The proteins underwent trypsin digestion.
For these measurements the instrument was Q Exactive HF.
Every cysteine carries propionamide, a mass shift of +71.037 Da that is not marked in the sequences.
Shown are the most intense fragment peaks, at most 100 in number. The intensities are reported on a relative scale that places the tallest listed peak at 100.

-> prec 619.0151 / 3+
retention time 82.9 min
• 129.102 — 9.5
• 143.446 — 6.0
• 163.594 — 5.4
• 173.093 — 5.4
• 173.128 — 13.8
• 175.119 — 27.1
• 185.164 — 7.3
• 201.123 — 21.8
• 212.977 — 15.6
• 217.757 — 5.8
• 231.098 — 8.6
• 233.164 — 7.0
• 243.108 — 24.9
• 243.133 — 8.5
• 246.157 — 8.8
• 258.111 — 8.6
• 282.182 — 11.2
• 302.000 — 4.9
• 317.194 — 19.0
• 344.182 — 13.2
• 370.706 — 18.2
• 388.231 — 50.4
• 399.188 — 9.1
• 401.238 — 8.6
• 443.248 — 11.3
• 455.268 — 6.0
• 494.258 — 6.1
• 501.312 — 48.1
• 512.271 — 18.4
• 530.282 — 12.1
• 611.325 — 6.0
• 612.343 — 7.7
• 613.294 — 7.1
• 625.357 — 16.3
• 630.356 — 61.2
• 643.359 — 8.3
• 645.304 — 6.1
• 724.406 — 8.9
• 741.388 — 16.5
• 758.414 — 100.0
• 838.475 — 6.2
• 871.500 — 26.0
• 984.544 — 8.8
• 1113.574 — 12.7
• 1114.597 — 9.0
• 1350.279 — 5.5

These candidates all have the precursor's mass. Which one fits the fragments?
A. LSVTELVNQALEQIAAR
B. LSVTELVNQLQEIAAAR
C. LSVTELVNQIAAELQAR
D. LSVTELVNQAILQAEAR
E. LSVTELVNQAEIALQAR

Choice B, LSVTELVNQLQEIAAAR. How many b and y ions does each candidate match? 9 for A, 13 for B, 9 for C, 8 for D and 8 for E.

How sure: 99%
Interpreted peaks: 758.414 (y7+) | 630.356 (y6+) | 388.231 (y4+) | 501.312 (y5+) | 175.119 (y1+) | 871.500 (y8+) | 243.108 (int. NQ) | 201.123 (b2+) | 317.194 (y3+) | 512.271 (b5-H2O+) | 370.706 (y7-H2O++) | 741.388 (y7-NH3+) | 625.357 (b6-H2O+) | 173.128 (a2+) | 344.182 (int. TEL) | 530.282 (b5+) | 443.248 (int. VTEL) | 282.182 (b3-H2O+) | 984.544 (b9+) | 246.157 (y2+) | 231.098 (int. TE) | 401.238 (b4+) | 258.111 (int. QE) | 243.133 (int. EL) | 643.359 (b6+) | 612.343 (y6-H2O+) | 838.475 (b8-H2O+)